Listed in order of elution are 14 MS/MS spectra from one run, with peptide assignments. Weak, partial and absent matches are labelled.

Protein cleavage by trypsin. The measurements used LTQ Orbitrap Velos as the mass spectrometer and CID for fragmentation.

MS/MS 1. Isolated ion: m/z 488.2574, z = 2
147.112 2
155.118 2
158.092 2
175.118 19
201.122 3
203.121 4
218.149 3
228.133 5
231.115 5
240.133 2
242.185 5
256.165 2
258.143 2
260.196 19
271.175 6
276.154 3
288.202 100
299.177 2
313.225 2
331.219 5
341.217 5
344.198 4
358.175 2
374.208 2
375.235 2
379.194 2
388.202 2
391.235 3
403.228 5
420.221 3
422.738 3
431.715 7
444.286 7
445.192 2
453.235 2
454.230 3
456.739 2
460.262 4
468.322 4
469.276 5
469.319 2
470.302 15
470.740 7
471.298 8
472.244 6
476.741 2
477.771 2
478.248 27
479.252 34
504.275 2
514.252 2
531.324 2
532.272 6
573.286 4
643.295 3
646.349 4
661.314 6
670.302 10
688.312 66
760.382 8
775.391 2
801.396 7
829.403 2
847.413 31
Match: LSEDKDLR, 0.98
Assigned peaks: 175.12 [y1]; 288.20 [y2]; 403.23 [y3]; 531.32 [y4]; 646.35 [y5]; 775.39 [y6]; 388.20 [y6++]; 431.72 [y7++]; 201.12 [b2]; 445.19 [b4]; 573.29 [b5]; 688.31 [b6]; 801.40 [b7]; 158.09 [y1-NH3]; 271.18 [y2-NH3]; 379.19 [y6-H2O++]; 670.30 [b6-H2O]; 479.25 [precursor-H2O++]

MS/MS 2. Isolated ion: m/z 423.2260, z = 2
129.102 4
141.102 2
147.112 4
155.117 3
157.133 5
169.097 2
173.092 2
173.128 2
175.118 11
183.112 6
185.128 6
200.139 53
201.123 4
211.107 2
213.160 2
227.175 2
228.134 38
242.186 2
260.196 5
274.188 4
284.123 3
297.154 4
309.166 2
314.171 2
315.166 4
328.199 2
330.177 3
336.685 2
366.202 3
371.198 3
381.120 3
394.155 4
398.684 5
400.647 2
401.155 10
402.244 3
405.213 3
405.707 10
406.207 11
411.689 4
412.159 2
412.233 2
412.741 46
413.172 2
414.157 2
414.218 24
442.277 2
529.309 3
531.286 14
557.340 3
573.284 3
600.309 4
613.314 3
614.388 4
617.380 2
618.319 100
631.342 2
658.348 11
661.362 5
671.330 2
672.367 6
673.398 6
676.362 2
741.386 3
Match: NLSEQVR, 0.90
Assigned peaks: 175.12 [y1]; 274.19 [y2]; 402.24 [y3]; 531.29 [y4]; 618.32 [y5]; 366.20 [y6++]; 228.13 [b2]; 315.17 [b3]; 671.33 [b6]; 600.31 [y5-H2O]; 211.11 [b2-NH3]; 297.15 [b3-H2O]; 200.14 [a2]; 414.22 [precursor-H2O++]; 173.13 [int(LS-CO)]; 183.11 [int(LS-H2O)]; 201.12 [int(LS)]

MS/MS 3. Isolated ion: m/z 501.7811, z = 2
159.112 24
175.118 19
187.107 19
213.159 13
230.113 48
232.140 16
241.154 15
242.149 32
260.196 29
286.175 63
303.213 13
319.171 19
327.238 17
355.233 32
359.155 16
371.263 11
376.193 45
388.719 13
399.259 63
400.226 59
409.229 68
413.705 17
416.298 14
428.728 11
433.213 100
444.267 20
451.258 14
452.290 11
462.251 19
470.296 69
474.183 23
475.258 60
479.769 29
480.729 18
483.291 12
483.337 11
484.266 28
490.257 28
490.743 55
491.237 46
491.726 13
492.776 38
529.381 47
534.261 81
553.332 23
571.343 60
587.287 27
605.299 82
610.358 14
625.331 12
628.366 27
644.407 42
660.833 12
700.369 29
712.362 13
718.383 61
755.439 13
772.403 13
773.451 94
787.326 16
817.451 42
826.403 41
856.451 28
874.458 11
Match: TQEDLLRK, 0.98
Assigned peaks: 303.21 [y2]; 416.30 [y3]; 529.38 [y4]; 644.41 [y5]; 773.45 [y6]; 451.26 [y7++]; 230.11 [b2]; 359.16 [b3]; 474.18 [b4]; 856.45 [b7]; 428.73 [b7++]; 755.44 [y6-H2O]; 492.78 [precursor-H2O++]

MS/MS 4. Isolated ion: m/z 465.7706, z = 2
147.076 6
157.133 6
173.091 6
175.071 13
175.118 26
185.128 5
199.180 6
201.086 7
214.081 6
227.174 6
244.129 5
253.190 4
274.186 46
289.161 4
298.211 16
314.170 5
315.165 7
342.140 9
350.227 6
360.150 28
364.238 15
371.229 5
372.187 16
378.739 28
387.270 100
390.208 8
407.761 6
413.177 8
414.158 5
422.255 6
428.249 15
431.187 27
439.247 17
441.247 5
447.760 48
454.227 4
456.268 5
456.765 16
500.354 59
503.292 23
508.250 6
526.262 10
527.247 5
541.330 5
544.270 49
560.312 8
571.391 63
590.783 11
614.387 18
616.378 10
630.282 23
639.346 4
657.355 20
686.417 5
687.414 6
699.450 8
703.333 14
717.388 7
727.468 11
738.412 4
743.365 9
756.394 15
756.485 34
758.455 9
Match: SSGQAILVR, 0.99
Assigned peaks: 175.12 [y1]; 274.19 [y2]; 387.27 [y3]; 500.35 [y4]; 571.39 [y5]; 699.45 [y6]; 350.23 [y6++]; 378.74 [y7++]; 422.26 [y8++]; 175.07 [b2]; 360.15 [b4]; 431.19 [b5]; 544.27 [b6]; 657.36 [b7]; 214.08 [b3-H2O]; 342.14 [b4-H2O]; 413.18 [b5-H2O]; 414.16 [b5-NH3]; 526.26 [b6-H2O]; 527.25 [b6-NH3]; 639.35 [b7-H2O]; 738.41 [b8-H2O]; 147.08 [a2]; 456.77 [precursor-H2O++]; 157.13 [int(AI-CO)]; 185.13 [int(AI)]; 199.18 [int(IL-CO)]; 227.17 [int(IL)]; 298.21 [int(AIL)]

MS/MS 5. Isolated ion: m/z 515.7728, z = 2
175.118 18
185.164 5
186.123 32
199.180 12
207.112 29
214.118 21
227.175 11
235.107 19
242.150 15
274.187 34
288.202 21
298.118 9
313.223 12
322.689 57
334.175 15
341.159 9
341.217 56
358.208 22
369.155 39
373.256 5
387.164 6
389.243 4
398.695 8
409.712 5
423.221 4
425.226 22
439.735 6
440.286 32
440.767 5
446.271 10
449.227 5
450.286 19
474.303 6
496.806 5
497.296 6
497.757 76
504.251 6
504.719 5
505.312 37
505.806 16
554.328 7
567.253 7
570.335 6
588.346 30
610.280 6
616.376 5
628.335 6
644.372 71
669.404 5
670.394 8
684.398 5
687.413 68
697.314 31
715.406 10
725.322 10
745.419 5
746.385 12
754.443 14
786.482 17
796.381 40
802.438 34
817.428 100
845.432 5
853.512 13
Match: NVADEIIEK, 0.30; or EWAPTGTLR, 0.30
Different peptides fit this precursor.
Assigned peaks for the first candidate: 389.24 [y3]; 746.39 [y6]; 817.43 [y7]; 214.12 [b2]; 186.12 [a2]

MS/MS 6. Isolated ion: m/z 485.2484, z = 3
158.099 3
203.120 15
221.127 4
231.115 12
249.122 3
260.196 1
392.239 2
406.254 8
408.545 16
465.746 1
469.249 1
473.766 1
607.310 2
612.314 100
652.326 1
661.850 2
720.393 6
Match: MVPLTDVDLEHGK, 0.55
Assigned peaks: 612.31 [y11++]; 408.55 [y11+++]; 661.85 [y12++]; 231.12 [b2]; 203.12 [a2]

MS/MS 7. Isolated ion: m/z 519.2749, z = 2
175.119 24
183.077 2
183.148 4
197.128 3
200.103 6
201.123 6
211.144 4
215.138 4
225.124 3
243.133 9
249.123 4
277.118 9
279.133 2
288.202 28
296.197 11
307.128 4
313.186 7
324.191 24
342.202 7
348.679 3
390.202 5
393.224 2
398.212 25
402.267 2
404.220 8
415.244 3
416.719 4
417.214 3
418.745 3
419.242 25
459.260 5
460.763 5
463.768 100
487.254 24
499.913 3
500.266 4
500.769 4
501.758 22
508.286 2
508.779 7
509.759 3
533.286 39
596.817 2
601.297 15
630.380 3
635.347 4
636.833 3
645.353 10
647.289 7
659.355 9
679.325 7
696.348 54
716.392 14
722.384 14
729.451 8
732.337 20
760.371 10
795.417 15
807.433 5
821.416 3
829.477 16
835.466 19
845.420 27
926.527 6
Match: ELVYNMIR, 0.98
Assigned peaks: 175.12 [y1]; 288.20 [y2]; 419.24 [y3]; 533.29 [y4]; 696.35 [y5]; 348.68 [y5++]; 795.42 [y6]; 398.21 [y6++]; 243.13 [b2]; 342.20 [b3]; 679.33 [y5-NH3]; 225.12 [b2-H2O]; 324.19 [b3-H2O]; 487.25 [b4-H2O]; 601.30 [b5-H2O]; 732.34 [b6-H2O]; 845.42 [b7-H2O]; 215.14 [a2]

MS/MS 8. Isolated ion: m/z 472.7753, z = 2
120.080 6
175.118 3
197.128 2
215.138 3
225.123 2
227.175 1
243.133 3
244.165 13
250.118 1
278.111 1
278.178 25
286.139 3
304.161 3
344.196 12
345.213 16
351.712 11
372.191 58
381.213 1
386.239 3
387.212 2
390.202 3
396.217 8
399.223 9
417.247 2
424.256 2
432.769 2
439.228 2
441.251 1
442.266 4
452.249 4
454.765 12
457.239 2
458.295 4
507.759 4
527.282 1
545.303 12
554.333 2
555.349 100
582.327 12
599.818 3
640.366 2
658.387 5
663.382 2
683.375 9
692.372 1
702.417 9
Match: ELFPLTPK, 0.85
Assigned peaks: 244.17 [y2]; 345.21 [y3]; 458.30 [y4]; 555.35 [y5]; 278.18 [y5++]; 702.42 [y6]; 351.71 [y6++]; 243.13 [b2]; 390.20 [b3]; 225.12 [b2-H2O]; 372.19 [b3-H2O]; 582.33 [b5-H2O]; 683.38 [b6-H2O]; 215.14 [a2]; 120.08 [imm F]

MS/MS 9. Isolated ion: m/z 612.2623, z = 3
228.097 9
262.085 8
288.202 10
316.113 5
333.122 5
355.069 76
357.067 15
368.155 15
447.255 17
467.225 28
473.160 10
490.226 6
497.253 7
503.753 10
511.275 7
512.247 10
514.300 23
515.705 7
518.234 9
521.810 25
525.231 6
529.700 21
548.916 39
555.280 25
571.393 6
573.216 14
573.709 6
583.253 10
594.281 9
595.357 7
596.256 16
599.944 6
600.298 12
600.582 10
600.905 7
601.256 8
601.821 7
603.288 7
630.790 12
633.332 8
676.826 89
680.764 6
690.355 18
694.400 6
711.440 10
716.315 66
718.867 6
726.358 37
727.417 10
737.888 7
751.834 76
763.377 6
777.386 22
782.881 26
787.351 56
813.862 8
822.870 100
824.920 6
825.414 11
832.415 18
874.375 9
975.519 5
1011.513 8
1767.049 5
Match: no peptide assigned

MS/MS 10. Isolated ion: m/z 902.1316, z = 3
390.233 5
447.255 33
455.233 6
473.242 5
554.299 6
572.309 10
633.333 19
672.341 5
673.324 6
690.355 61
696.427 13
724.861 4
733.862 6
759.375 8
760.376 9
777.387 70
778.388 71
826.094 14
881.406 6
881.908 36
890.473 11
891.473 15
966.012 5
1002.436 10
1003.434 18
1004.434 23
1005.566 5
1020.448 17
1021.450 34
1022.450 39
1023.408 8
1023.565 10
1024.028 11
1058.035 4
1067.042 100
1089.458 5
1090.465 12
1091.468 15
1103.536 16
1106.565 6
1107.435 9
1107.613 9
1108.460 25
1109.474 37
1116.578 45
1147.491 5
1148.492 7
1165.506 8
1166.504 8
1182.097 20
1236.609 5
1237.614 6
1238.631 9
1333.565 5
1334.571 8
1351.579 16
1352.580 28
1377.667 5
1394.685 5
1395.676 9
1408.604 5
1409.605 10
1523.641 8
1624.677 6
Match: EVLMVSDENGVVYATADKPLAVEVR, 0.60
Assigned peaks: 966.01 [y18++]; 1067.04 [y20++]; 1116.58 [y21++]; 1182.10 [y22++]; 1238.63 [y23++]; 826.09 [y23+++]; 473.24 [b4]; 572.31 [b5]; 455.23 [b4-H2O]; 554.30 [b5-H2O]

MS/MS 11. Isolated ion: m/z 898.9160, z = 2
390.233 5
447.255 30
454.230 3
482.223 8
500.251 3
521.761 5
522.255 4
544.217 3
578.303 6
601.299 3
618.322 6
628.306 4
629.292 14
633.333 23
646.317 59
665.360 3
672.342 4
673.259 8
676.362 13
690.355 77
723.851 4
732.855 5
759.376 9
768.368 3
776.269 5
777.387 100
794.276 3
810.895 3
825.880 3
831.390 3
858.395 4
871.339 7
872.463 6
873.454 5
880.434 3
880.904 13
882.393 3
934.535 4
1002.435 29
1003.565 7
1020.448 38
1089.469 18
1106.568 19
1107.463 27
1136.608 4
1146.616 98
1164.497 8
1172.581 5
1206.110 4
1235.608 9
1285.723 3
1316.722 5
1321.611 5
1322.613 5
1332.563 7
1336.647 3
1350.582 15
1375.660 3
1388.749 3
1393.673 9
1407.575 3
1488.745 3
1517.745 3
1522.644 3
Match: no confident match

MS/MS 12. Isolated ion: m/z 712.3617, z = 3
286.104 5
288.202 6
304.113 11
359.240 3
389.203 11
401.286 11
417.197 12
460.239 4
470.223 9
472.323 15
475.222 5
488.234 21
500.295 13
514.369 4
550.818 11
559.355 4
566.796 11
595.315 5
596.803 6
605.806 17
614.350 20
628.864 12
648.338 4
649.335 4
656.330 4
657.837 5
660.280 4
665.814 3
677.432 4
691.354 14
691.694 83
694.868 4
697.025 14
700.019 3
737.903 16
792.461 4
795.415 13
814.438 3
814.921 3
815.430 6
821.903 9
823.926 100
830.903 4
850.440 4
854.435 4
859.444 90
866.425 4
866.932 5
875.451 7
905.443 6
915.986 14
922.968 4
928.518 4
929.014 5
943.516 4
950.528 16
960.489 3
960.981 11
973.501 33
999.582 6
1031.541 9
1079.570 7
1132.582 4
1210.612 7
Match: not identified

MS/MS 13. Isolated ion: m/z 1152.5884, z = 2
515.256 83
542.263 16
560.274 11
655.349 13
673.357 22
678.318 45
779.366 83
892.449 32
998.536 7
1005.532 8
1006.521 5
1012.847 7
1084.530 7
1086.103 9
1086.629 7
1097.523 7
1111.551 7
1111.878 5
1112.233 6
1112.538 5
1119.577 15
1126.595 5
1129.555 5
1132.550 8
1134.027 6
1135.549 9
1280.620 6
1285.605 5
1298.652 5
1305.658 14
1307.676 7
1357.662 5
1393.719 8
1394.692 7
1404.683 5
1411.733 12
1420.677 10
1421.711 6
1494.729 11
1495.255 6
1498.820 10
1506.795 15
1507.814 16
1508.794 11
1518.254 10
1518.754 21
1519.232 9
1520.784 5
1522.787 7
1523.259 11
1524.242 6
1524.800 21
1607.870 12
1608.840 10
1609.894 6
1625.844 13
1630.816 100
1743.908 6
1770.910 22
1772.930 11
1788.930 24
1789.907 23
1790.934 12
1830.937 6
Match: no peptide assigned

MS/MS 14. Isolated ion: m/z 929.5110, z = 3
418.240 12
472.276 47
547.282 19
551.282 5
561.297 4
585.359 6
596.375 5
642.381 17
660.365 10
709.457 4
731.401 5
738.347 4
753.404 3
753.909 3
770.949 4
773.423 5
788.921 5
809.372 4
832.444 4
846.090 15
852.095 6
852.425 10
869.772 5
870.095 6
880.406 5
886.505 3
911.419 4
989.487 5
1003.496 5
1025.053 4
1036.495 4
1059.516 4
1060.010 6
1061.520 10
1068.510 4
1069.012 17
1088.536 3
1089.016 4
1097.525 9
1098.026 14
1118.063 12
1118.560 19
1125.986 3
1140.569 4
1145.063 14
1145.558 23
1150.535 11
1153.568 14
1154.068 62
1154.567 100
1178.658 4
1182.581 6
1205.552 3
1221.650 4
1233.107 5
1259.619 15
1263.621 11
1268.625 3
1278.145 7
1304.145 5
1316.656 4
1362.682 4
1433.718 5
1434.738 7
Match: AVIAIGNVVSTPLVIDSSFASALESGLR, 0.30
Assigned peaks: 561.30 [y5]; 832.44 [y8]; 1025.05 [y20++]; 1434.74 [y14-H2O]